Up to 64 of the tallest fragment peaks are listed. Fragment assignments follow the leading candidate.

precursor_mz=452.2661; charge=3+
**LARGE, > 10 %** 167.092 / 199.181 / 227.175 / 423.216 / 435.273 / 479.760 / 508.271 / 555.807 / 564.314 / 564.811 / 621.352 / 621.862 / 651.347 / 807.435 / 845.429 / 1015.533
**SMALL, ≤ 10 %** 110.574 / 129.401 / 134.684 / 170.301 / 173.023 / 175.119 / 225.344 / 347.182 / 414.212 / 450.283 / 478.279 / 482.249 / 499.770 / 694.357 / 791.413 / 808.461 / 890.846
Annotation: 175.119: y1, 199.181: a2, 227.175: b2, 414.212: y6-H2O²⁺, 423.216: y6²⁺, 435.273: y3, 478.279: int LGLH[Carbamidomethyl], 479.760: y7²⁺, 508.271: y8²⁺, 555.807: y9-H2O²⁺, 564.314: y4, 564.811: y9²⁺, 621.352: y10²⁺, 651.347: y5, 845.429: y6, 1015.533: y8
Leading candidate: LLLGLH[Carbamidomethyl]SELFR
Conf.: 0.90
Modified residues: carbamidomethylation on H6
Molecular formula: C63H103N17O16
Monoisotopic mass: 1353.7769 Da
Backbone bonds with an ion: 9 of 10
Protein match: BTB/POZ domain-containing protein 17 (Btbd17, A6HKJ0)
Residues: 114-124
Taxon: Rattus norvegicus
Residues whose order the peaks leave open: L9-F10

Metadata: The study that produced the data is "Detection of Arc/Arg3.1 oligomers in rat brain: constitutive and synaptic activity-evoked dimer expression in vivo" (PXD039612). Sample: Rattus norvegicus. Proteins were digested with trypsin. Which instrument and fragmentation? Orbitrap Exploris 480 and HCD.